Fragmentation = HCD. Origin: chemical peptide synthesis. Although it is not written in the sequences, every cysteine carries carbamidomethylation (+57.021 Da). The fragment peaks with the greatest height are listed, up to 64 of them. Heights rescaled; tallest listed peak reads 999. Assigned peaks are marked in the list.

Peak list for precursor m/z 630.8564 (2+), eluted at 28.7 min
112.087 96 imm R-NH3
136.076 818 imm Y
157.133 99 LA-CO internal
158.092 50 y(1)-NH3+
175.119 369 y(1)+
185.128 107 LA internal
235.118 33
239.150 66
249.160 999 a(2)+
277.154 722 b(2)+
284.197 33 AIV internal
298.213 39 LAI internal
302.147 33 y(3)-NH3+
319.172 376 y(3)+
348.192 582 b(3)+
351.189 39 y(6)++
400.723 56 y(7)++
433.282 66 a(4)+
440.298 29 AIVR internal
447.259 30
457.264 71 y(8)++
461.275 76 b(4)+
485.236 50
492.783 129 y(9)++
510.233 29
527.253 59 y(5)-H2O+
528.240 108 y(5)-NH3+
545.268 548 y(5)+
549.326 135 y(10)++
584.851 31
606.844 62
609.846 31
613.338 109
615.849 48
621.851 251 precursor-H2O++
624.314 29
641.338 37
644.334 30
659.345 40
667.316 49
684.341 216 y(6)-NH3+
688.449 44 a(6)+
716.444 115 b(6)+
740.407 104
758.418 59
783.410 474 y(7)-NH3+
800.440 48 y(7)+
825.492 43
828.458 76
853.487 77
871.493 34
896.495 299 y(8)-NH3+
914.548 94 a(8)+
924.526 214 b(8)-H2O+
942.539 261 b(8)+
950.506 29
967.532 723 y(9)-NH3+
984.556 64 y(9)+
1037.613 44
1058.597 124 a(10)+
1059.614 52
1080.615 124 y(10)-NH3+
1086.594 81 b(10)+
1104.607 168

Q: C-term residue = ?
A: R = arginine.

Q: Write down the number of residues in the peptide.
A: Residues: 11.

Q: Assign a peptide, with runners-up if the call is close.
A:
1. YLAIVRPEGSR (confidence 99%)